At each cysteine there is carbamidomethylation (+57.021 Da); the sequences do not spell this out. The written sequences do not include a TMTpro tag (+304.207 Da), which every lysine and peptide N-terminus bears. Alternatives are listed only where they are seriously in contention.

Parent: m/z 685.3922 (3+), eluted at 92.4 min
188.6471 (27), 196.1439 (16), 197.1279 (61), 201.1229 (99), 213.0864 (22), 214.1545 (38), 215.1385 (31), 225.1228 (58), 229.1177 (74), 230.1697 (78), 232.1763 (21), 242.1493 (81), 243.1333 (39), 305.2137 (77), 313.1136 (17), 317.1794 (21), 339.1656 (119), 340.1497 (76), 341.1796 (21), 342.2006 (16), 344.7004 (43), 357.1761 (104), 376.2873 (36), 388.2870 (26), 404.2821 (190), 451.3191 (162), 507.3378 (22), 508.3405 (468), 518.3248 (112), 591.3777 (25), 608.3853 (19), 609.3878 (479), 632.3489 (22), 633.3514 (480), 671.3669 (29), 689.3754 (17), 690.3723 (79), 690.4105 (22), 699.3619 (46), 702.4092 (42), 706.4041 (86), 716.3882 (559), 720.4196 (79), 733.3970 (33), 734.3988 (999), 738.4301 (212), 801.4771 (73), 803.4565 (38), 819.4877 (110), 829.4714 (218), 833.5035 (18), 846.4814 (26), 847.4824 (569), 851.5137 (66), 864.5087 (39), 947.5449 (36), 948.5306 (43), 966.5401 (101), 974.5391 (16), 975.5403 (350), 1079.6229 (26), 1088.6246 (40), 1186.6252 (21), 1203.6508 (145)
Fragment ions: int TI-H2O (197.13), int ID-CO (201.12), int IQ-CO (214.15), int TI (215.14), int LE-H2O (225.12), int ID (229.12), int IQ (242.15), int LE (243.13), tag ion (305.21), int IDL (342.20), int QID (357.18), a1 (376.29), b1 (404.28), y1 (451.32), y2 (508.34), b2 (518.32), y3-H2O (591.38), y3 (609.39), b3 (633.35), y10-H2O^2 (702.41), a4 (706.40), b4-H2O (716.39), y4-H2O (720.42), b4 (734.40), y4 (738.43), a5 (819.49), b5-H2O (829.47), y5-H2O (833.50), b5 (847.48), y5 (851.51), a6 (947.54), y6-H2O (948.53), y6 (966.54), b6 (975.54), y7 (1079.62), b7 (1088.62), b8-NH3 (1186.63), b8 (1203.65)
Top hit: VNDTIQIDLETGK - 0.99
Modified residues: only the fixed ones | Mass error: -0.2 ppm | Intensity explained: 87% | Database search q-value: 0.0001 | From protein: Small ribosomal subunit protein eS4 (Rps4x, P62702) | Protein positions: 156-168 | Neutral mass: 2053.155 Da

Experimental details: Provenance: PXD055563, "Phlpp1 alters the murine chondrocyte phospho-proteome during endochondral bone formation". Organism: Mus musculus. Proteins were digested with trypsin. Which instrument? Orbitrap Fusion Lumos.